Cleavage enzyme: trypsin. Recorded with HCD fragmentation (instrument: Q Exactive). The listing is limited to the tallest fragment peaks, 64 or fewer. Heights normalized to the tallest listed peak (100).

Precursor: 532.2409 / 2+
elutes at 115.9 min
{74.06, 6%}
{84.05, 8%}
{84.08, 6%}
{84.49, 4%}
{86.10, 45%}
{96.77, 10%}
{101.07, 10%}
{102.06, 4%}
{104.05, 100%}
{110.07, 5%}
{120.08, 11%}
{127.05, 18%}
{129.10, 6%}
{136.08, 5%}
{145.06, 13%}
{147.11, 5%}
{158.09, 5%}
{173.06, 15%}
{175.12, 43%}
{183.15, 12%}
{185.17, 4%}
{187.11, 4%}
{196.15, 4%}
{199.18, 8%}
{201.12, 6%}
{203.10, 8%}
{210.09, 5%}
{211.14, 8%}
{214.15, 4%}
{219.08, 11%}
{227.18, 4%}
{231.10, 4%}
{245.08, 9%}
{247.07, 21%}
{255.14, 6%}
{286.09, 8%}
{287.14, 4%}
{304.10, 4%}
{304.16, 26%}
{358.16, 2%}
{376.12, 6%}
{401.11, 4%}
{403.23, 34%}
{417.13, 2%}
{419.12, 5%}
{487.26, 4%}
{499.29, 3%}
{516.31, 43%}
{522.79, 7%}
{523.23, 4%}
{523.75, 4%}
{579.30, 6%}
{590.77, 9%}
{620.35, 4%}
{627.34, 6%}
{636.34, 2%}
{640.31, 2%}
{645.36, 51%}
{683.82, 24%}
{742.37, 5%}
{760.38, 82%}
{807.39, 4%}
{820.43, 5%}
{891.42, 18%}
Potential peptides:
#1 GDMDELVER, high, 99%
Modifications: none
Monoisotopic mass: 1062.4652 Da
Mass error: +1.9 ppm
Matched intensity: 71%
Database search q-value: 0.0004
Observed mass: 1062.467 Da
Stretches of unproven order: G1-D2
Peaks accounted for: 104.05 (imm(M)), 760.38 (y6), 645.36 (y5), 86.10 (imm(L/I)), 516.31 (y4), 175.12 (y1), 403.23 (y3), 304.16 (y2), 247.07 (internal DM), 891.42 (y7), 173.06 (b2), 145.06 (a2), 219.08 (internal DM-CO), 245.08 (internal DE), 286.09 (b3-H2O), 84.05 (imm(E-H2O)), 376.12 (internal MDE), 627.34 (y5-H2O), 742.37 (y6-H2O), 158.09 (y1-NH3), 419.12 (b4), 287.14 (y2-NH3), 102.06 (imm(E)), 304.10 (b3), 401.11 (b4-H2O), 523.23 (precursor-H2O²⁺), 499.29 (y4-NH3), 358.16 (internal DEL)